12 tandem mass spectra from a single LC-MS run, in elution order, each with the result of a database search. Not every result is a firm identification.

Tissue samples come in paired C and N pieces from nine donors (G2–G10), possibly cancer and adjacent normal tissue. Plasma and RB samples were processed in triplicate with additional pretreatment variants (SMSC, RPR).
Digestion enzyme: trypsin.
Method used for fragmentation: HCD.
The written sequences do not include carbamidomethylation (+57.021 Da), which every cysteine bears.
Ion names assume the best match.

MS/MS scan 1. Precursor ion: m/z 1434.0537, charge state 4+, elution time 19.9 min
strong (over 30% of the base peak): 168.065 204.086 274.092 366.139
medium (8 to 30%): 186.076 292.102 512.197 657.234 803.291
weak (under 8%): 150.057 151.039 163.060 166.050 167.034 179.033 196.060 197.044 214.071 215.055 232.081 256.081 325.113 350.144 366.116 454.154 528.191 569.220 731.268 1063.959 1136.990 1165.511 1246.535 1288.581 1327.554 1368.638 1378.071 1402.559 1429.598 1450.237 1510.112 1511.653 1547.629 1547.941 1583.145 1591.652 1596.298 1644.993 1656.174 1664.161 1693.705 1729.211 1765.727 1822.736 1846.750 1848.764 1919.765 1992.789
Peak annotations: nothing assigned
Candidates, best first: unidentified

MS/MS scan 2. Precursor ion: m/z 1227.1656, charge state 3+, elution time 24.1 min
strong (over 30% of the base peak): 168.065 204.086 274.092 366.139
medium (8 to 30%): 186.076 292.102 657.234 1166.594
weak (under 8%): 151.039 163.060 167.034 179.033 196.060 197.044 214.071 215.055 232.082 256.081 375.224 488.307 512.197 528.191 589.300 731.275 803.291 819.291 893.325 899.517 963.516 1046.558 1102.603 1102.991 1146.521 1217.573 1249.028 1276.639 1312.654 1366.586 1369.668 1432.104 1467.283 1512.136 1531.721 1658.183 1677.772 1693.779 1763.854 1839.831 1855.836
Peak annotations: 375.224 y3 +VEK | 488.307 y4 +L | 589.300 b5 | 168.065 oxonium HexNAc-2H2O | 186.076 oxonium HexNAc-H2O | 204.086 oxonium HexNAc | 274.092 oxonium NeuAc-H2O | 292.102 oxonium NeuAc | 366.139 oxonium HexHexNAc | 512.197 oxonium HexHexNAcFuc | 528.191 oxonium Hex2HexNAc | 657.234 oxonium HexHexNAcNeuAc | 963.516 Y0 | 1166.594 Y1 | 1312.654 Y1+Fuc | 1369.668 Y2 | 1531.721 Y3 | 1693.779 Y4 | 1855.836 Y5
Candidates, best first:
1. N[+2715.9626]M[+15.9949]TLLVEK 90%
Formula: C145H243N17O89S; Error: +0.5 ppm; Share of listed intensity explained: 87%; Residues whose order the peaks leave open: N1-L4, V6-K8

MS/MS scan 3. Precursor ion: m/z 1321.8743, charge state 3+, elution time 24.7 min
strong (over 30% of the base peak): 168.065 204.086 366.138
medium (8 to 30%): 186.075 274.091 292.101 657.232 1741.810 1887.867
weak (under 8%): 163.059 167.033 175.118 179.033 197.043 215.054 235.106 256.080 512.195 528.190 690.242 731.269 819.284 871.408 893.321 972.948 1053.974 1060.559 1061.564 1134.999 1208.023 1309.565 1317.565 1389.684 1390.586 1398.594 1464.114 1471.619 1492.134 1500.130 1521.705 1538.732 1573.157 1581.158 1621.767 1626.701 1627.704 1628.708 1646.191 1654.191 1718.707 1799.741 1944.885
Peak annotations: nothing assigned
Candidates, best first: unknown

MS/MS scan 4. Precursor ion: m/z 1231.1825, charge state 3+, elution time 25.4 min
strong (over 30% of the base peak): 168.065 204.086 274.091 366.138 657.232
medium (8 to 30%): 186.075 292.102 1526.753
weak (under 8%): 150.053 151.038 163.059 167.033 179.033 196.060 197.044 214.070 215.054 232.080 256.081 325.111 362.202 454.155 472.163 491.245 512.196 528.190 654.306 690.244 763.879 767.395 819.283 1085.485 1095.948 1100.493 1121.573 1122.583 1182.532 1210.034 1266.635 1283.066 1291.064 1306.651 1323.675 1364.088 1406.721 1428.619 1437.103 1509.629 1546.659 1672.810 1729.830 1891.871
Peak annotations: 362.202 y3 +NTK | 491.245 y4 +E | 654.306 y5 +Y | 767.395 y6 +L | 168.065 oxonium HexNAc-2H2O | 186.075 oxonium HexNAc-H2O | 204.086 oxonium HexNAc | 274.091 oxonium NeuAc-H2O | 292.102 oxonium NeuAc | 366.138 oxonium HexHexNAc | 512.196 oxonium HexHexNAcFuc | 528.190 oxonium Hex2HexNAc | 657.232 oxonium HexHexNAcNeuAc | 763.879 Y1^2 | 1323.675 Y0 | 1526.753 Y1 | 1672.810 Y1+Fuc | 1729.830 Y2 | 1891.871 Y3
Candidates, best first:
1. IVNETLYENTK plus an N-glycan near 2368 Da; its composition is open 90%

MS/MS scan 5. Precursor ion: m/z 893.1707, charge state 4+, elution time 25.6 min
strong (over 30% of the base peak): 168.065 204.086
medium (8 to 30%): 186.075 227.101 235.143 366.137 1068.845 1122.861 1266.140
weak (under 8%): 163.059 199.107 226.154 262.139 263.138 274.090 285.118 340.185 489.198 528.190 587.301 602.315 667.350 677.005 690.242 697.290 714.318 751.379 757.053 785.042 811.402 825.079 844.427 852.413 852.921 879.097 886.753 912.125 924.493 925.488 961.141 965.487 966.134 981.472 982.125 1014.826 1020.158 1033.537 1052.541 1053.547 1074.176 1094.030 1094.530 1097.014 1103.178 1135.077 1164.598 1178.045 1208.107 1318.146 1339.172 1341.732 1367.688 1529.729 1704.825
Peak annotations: 262.139 y2 +DK | 587.301 y5 +PVE | 751.379 y14^2 | 1033.537 y19^2 | 263.138 b2 +VY | 602.315 b5 +PEL | 235.143 a2 | 168.065 oxonium HexNAc-2H2O | 186.075 oxonium HexNAc-H2O | 204.086 oxonium HexNAc | 366.137 oxonium HexHexNAc | 528.190 oxonium Hex2HexNAc | 844.427 Y1^3 | 912.125 Y2^3 | 966.134 Y3^3 | 1020.158 Y4^3 | 1074.176 Y5^3 | 1164.598 Y0^2 | 1266.140 Y1^2 | 1339.172 Y1+Fuc^2 | 1367.688 Y2^2 | 1529.729 Y4^2 | 199.107 int(PE-CO) | 226.154 int(PK) | 227.101 int(PE) | 340.185 int(PEL)
Candidates, best first:
1. VYPELPKPSISSN[+1241.4545]NSKPVEDK 90%
Formula: C151H245N29O69; Error: -0.5 ppm; Share of listed intensity explained: 63%; Residues whose order the peaks leave open: V1-Y2, P3-L5, P6-K7, P8-K16, P17-E19, D20-K21

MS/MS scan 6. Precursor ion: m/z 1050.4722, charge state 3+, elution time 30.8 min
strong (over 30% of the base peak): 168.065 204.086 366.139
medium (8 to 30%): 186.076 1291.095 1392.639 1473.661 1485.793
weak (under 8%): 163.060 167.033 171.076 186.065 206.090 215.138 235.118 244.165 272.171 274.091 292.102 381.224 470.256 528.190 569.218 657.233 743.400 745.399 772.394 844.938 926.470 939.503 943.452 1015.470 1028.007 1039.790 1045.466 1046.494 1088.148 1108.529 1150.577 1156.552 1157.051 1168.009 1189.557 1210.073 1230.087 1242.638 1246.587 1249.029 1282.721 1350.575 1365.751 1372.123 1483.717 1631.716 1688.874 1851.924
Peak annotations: 244.165 y2 +PK | 381.224 y3 +H | 772.394 b7-NH3 | 168.065 oxonium HexNAc-2H2O | 186.076 oxonium HexNAc-H2O | 204.086 oxonium HexNAc | 366.139 oxonium HexHexNAc | 528.190 oxonium Hex2HexNAc | 743.400 Y1^2 | 844.938 Y2^2 | 1282.721 Y0 | 1485.793 Y1 | 1688.874 Y2 | 215.138 int(IT) | 235.118 int(HP)
Candidates, best first:
1. AEFNITLIHPK carrying about 1867 Da of N-glycan of unsettled composition 90%

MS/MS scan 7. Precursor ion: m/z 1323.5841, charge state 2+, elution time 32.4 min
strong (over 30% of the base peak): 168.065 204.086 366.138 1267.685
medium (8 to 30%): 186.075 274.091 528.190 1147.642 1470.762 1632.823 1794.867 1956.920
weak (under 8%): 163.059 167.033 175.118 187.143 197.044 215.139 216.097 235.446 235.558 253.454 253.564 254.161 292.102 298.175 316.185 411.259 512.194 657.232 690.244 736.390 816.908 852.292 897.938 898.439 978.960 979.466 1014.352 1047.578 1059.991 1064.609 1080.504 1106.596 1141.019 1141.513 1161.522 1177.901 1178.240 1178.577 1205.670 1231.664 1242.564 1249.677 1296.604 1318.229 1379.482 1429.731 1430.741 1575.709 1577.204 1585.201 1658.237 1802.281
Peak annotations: 175.118 y1 +R | 215.139 b2 +TL | 316.185 b3 +T | 298.175 b3-H2O | 411.259 b4-H2O | 187.143 a2 | 168.065 oxonium HexNAc-2H2O | 186.075 oxonium HexNAc-H2O | 204.086 oxonium HexNAc | 366.138 oxonium HexHexNAc | 528.190 oxonium Hex2HexNAc | 816.908 Y3^2 | 897.938 Y4^2 | 978.960 Y5^2 | 1064.609 Y0 | 1267.685 Y1 | 1470.762 Y2 | 1632.823 Y3 | 1794.867 Y4 | 1956.920 Y5 | 898.439 Y4^2 isotope | 979.466 Y5^2 isotope
Candidates, best first:
1. TLTLFNVTR carrying about 1582 Da of N-glycan of unsettled composition 90%

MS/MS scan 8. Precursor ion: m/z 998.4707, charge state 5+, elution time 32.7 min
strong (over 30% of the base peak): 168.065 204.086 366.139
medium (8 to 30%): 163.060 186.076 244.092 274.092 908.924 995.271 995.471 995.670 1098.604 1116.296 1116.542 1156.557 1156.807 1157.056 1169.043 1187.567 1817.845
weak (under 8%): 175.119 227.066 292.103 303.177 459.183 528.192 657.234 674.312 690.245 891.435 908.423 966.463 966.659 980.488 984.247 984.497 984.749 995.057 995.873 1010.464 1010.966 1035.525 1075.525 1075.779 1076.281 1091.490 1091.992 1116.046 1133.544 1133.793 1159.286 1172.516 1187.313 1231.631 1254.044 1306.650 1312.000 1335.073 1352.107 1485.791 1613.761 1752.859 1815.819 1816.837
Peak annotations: nothing assigned
Candidates, best first: no reliable match

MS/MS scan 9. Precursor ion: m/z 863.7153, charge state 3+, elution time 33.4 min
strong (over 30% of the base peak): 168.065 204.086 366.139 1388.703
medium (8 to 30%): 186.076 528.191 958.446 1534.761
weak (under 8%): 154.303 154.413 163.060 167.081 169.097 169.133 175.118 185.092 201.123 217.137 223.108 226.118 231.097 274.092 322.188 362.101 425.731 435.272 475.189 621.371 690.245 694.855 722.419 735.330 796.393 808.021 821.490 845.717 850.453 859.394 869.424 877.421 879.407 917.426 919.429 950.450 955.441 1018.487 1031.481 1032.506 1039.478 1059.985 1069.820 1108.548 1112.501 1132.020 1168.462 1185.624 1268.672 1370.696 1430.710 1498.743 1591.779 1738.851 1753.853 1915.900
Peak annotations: 175.118 y1 +R | 322.188 y2 +F | 435.272 y3 +L | 621.371 y5 +SV | 722.419 y6 +T | 821.490 y7 +V | 223.108 a2 | 168.065 oxonium HexNAc-2H2O | 186.076 oxonium HexNAc-H2O | 204.086 oxonium HexNAc | 366.139 oxonium HexHexNAc | 528.191 oxonium Hex2HexNAc | 694.855 Y1^2 | 796.393 Y2^2 | 869.424 Y2+Fuc^2 | 877.421 Y3^2 | 958.446 Y4^2 | 1039.478 Y5^2 | 1185.624 Y0 | 1388.703 Y1 | 1534.761 Y1+Fuc | 1591.779 Y2 | 1753.853 Y3 | 1915.900 Y4 | 201.123 int(VT)
Candidates, best first:
1. SYN[+1403.5073]VTSVLFR 90%
Formula: C108H173N17O55; Error: -0.9 ppm; Share of listed intensity explained: 81%; Residues whose order the peaks leave open: S1-N3, S6-V7

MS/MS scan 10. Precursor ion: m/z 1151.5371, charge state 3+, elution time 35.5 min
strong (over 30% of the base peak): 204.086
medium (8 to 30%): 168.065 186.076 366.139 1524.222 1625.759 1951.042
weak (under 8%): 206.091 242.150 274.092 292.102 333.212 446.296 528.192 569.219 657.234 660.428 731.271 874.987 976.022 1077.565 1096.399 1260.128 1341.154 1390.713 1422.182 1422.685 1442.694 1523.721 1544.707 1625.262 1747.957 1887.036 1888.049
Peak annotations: 333.212 y3 +SVK | 446.296 y4 +L | 660.428 y6 +TL | 242.150 b2 +LQ | 168.065 oxonium HexNAc-2H2O | 186.076 oxonium HexNAc-H2O | 204.086 oxonium HexNAc | 366.139 oxonium HexHexNAc | 528.192 oxonium Hex2HexNAc | 976.022 Y1^2 | 1077.565 Y2^2 | 1747.957 Y0 | 1951.042 Y1
Candidates, best first:
1. LQLSNGNM[+15.9949]TLTLLSVK with an N-glycan of about 1705 Da, composition not settled 90%

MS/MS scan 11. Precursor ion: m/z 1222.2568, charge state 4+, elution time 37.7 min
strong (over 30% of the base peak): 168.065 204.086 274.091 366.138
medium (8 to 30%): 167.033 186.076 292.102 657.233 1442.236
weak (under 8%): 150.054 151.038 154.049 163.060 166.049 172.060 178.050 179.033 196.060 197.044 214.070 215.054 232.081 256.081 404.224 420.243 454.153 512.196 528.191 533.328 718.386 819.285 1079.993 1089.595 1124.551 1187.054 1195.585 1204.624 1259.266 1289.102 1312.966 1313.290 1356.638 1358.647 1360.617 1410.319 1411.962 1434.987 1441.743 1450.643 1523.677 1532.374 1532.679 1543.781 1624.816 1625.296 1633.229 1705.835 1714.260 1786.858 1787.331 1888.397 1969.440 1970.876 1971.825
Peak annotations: 404.224 y4 | 718.386 y7 +SNL | 1124.551 y10 +CFV | 1195.585 y11 +A | 1358.647 y12 +Y | 168.065 oxonium HexNAc-2H2O | 186.076 oxonium HexNAc-H2O | 204.086 oxonium HexNAc | 274.091 oxonium NeuAc-H2O | 292.102 oxonium NeuAc | 366.138 oxonium HexHexNAc | 512.196 oxonium HexHexNAcFuc | 528.191 oxonium Hex2HexNAc | 657.233 oxonium HexHexNAcNeuAc | 1187.054 Y1^2 | 1450.643 Y4^2
Candidates, best first:
1. ITPNNN[+2715.9626]GTYACFVSNLATGR 90%
Formula: C196H313N35O106S; Error: +1.7 ppm; Share of listed intensity explained: 74%; Residues whose order the peaks leave open: I1-T8, C11-V13, S14-L16, A17-R20

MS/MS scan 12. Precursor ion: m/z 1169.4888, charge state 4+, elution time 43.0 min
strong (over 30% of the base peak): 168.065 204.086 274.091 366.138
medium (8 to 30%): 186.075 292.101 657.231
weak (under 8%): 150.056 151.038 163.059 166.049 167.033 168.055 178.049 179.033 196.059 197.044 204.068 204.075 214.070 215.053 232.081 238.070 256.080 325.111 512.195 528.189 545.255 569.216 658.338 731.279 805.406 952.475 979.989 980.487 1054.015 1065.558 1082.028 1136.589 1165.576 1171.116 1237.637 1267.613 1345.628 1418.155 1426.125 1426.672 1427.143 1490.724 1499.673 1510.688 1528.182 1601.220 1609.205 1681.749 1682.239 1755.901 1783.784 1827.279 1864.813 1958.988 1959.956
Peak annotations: 545.255 y5 | 658.338 y6 +L | 805.406 y7 +F | 952.475 y8 +F | 1065.558 y9 +I | 1136.589 y10 +A | 1237.637 y11 +T | 168.065 oxonium HexNAc-2H2O | 186.075 oxonium HexNAc-H2O | 204.086 oxonium HexNAc | 274.091 oxonium NeuAc-H2O | 292.101 oxonium NeuAc | 366.138 oxonium HexHexNAc | 512.195 oxonium HexHexNAcFuc | 528.189 oxonium Hex2HexNAc | 657.231 oxonium HexHexNAcNeuAc | 979.989 Y1^2 | 1755.901 Y0 | 980.487 Y1^2 isotope
Candidates, best first:
1. YLGN[+2919.0419]ATAIFFLPDEGK 90%
Formula: C195H304N26O104; Error: -0.8 ppm; Share of listed intensity explained: 80%; Residues whose order the peaks leave open: Y1-A5, P12-K16